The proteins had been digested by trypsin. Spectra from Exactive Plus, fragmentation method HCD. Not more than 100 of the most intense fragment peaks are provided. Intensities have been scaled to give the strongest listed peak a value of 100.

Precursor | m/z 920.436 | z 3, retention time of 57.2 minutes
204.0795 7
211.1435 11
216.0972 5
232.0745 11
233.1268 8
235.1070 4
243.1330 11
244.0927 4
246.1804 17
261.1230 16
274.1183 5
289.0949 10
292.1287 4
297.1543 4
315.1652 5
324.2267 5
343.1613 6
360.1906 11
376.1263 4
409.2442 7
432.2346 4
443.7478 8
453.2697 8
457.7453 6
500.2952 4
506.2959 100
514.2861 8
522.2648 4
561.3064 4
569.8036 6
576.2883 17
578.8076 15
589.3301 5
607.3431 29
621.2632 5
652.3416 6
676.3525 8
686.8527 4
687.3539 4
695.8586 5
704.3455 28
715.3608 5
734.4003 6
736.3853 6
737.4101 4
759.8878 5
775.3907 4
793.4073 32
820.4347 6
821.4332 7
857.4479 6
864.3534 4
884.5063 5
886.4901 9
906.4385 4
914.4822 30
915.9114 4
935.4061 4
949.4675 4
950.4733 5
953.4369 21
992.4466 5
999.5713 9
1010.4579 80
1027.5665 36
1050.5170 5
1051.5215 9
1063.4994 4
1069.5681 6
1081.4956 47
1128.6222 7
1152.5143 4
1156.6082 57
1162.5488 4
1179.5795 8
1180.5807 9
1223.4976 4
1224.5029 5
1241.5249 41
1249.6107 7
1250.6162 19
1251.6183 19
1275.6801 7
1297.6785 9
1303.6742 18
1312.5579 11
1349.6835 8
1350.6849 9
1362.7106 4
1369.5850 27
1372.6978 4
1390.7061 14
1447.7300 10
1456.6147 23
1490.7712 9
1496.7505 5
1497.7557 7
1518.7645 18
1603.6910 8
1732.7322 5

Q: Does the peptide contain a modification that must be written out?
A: Yes, namely carbamidomethylation on C15 and carbamidomethylation on C18.

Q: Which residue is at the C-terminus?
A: Lysine, i.e. K.

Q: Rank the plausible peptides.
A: GSQFRQPLLEFSGAC[+57.0215]AGC[+57.0215]GETPYVK
Certainty: 0.98

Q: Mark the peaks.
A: 204.08 [int AC[+57.0215]-CO]; 211.14 [int PL]; 216.10 [int SQ]; 232.07 [int AC[+57.0215]]; 233.13 [int PY-CO]; 235.11 [int FS]; 243.13 [int LE]; 246.18 [y2]; 261.12 [int PY]; 274.12 [int FSG-H2O]; 289.09 [int GAC[+57.0215]]; 292.13 [int FSG]; 324.23 [int PLL]; 360.19 [int PYV]; 376.13 [int SGAC[+57.0215]]; 409.24 [y3]; 432.23 [int QFR]; 453.27 [int PLLE]; 457.75 [b8++]; 506.30 [y4]; 514.29 [b9++]; 569.80 [b10-H2O++]; 576.29 [b5]; 578.81 [b10++]; 589.33 [y5-H2O]; 607.34 [y5]; 621.26 [y11++]; 652.34 [b11++]; 676.35 [a6]; 686.85 [b12-H2O++]; 687.35 [b12-H2O++ iso1]; 695.86 [b12++]; 704.35 [b6]; 715.36 [b13-H2O++]; 736.39 [y6]; 759.89 [b14++]; 775.39 [y7-H2O]; 793.41 [y7]; 886.49 [a8]; 914.48 [b8]; 953.44 [y8]; 992.45 [y9-H2O]; 999.57 [a9]; 1010.46 [y9]; 1027.57 [b9]; 1081.50 [y10]; 1156.61 [b10]; 1224.50 [y11-NH3]; 1241.52 [y11]; 1275.68 [a11]; 1303.67 [b11]; 1312.56 [y12]; 1362.71 [a12]; 1369.59 [y13]; 1372.70 [b12-H2O]; 1390.71 [b12]; 1447.73 [b13]; 1456.61 [y14]; 1490.77 [a14]; 1518.76 [b14]; 1603.69 [y15]; 1732.73 [y16]